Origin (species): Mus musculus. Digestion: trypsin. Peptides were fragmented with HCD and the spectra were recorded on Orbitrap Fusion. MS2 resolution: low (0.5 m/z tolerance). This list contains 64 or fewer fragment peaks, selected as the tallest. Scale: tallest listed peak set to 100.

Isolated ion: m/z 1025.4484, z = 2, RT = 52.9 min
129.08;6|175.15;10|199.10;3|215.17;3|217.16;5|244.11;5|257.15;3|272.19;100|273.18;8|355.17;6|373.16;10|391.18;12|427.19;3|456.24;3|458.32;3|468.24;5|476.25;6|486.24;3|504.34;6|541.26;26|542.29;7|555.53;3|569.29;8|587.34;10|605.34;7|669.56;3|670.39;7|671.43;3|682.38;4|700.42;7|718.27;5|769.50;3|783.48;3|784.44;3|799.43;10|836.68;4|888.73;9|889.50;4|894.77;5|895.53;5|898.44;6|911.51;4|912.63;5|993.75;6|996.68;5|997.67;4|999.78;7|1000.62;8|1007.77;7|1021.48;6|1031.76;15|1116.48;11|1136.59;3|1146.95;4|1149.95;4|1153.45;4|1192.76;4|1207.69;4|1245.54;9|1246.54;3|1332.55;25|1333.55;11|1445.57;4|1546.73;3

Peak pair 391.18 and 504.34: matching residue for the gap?
It works out to 113.16, which fits leucine or isoleucine (L/I) (residue mass 113.08).

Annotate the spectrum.
272.19 y2 +PR, 541.26 y5 +PGD, 670.39 y6 +E, 799.43 y7 +E, 898.44 y8 +V, 1116.48 y10 +CD, 1245.54 y11 +E, 1332.55 y12 +S, 1445.57 y13 +L, 1546.73 y14 +T, 391.18 b4, 504.34 b5 +I, 605.34 b6 +T, 718.27 b7 +L, 427.19 y4-NH3, 244.11 b3-H2O, 373.16 b4-H2O, 486.24 b5-H2O, 587.34 b6-H2O, 700.42 b7-H2O, 476.25 a5, 175.15 b2 or y1, 542.29 y5 iso1, 671.43 y6 iso1, 1246.54 y11 iso1, 1333.55 y12 iso1

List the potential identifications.
SSSEITLSECDVEEPGDPR
Probability: 99%

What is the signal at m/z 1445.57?
Ion: y13. m/z: 1445.57. Corresponds to the last 13 residues (LSECDVEEPGDPR), charge 1+.

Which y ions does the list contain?
y2, y5, y6, y7, y8, y10, y11, y12, y13 and y14.

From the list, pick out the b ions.
b4, b5, b6 and b7.

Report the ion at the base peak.
The peak at m/z 272.19 is y2: the last 2 residues (PR), charge 1+.